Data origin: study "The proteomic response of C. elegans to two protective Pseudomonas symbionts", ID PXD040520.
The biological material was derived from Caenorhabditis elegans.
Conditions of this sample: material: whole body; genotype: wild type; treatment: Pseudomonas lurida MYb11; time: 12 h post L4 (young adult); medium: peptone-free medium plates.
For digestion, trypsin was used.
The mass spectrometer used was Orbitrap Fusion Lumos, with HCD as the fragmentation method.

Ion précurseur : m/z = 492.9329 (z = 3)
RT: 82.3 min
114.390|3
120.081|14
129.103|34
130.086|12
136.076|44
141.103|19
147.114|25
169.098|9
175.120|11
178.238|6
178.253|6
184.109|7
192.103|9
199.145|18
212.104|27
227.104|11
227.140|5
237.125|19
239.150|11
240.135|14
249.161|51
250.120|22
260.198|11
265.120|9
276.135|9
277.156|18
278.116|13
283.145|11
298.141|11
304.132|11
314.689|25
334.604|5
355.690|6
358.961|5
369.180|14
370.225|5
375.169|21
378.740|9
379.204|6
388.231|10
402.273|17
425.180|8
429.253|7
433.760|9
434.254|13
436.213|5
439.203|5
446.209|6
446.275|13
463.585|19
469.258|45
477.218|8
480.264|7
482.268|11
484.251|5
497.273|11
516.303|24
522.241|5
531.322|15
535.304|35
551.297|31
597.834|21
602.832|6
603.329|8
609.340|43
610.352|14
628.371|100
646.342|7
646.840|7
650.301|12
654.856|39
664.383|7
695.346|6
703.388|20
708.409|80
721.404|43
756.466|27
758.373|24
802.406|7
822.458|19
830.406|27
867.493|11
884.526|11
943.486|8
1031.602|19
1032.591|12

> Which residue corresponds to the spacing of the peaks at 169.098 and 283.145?
The gap equals 114.047 and corresponds to asparagine (N), which has a residue mass of 114.043.

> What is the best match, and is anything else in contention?
#1 APNYFQKPEAALK	almost certain

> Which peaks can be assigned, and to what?
120.081 is imm. F, 129.103 is y1-H2O, 130.086 is y1-NH3, 136.076 is imm. Y, 141.103 is a2, 147.114 is y1, 169.098 is b2, 260.198 is y2, 283.145 is b3, 298.141 is int. PEA, 314.689 is y6(2+), 369.180 is int. PEAA, 370.225 is y7-NH3(2+), 375.169 is int. PNY, 378.740 is y7(2+), 402.273 is y4, 433.760 is y8-H2O(2+), 434.254 is y8-NH3(2+), 439.203 is int. YFQ, 446.209 is b4, 469.258 is y12(3+), 482.268 is int. PEAAL, 516.303 is y9(2+), 522.241 is int. PNYF, 531.322 is y5, 597.834 is y10(2+), 628.371 is y6, 646.342 is y11-NH3(2+), 646.840 is y11-NH3(2+) iso1, 650.301 is int. PNYFQ, 654.856 is y11(2+), 703.388 is y12(2+), 756.466 is y7, 867.493 is y8-NH3, 884.526 is y8, 1031.602 is y9